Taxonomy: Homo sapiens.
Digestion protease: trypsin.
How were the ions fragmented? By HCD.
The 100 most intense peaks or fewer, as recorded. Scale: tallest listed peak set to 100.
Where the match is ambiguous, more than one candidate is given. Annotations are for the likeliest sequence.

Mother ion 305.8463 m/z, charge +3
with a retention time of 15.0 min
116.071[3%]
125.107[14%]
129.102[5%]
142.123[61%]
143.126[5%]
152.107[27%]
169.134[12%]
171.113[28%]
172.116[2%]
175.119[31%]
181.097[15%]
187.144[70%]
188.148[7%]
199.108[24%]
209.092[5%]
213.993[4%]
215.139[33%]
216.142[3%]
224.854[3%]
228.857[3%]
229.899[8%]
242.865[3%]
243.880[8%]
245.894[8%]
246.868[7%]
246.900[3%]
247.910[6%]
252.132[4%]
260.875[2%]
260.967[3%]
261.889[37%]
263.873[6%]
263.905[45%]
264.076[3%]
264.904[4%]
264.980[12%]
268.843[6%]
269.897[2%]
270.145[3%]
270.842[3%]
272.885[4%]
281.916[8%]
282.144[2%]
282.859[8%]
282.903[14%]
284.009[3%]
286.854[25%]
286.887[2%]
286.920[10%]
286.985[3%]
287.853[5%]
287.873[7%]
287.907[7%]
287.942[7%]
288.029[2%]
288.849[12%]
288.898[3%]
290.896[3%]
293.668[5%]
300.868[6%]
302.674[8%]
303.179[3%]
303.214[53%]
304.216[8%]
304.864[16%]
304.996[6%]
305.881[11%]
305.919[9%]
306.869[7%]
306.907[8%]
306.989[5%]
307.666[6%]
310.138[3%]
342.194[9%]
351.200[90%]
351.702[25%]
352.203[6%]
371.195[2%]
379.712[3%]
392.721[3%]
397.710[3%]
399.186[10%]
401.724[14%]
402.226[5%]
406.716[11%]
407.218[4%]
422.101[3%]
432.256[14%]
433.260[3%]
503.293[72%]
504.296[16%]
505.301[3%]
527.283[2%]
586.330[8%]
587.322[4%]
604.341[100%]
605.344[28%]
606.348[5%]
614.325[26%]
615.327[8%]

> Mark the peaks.
175.119 -> y1 +R, 303.214 -> y2 +K, 432.256 -> y3 +E, 503.293 -> y4 +A, 604.341 -> y5 +T, 302.674 -> y5^2, 351.200 -> y6^2 +P, 401.724 -> y7^2 +T, 215.139 -> b2 +LT, 586.330 -> y5-H2O, 293.668 -> y5-H2O^2, 342.194 -> y6-H2O^2, 392.721 -> y7-H2O^2, 187.144 -> a2, 171.113 -> int(TP-CO), 181.097 -> int(TP-H2O), 199.108 -> int(TP), 252.132 -> int(PTA-H2O), 270.145 -> int(PTA), 371.195 -> int(TPTA), 399.186 -> int(PTAE), 527.283 -> int(PTAEK), 172.116 -> int(TP-CO)+i, 188.148 -> a2+i, 216.142 -> b2+i, 304.216 -> y2+i, 351.702 -> y6^2+i, 352.203 -> y6^2+2i, 402.226 -> y7^2+i, 433.260 -> y3+i, 504.296 -> y4+i, 505.301 -> y4+2i, 605.344 -> y5+i, 606.348 -> y5+2i

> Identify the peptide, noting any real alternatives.
- LTPTAEKR, probability 99%

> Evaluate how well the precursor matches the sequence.
Calculated m/z: 305.8468; error: -1.6 ppm.

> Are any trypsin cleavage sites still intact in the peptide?
1 missed: after K7.

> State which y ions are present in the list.
y1, y2, y3, y4, y5, y6 and y7.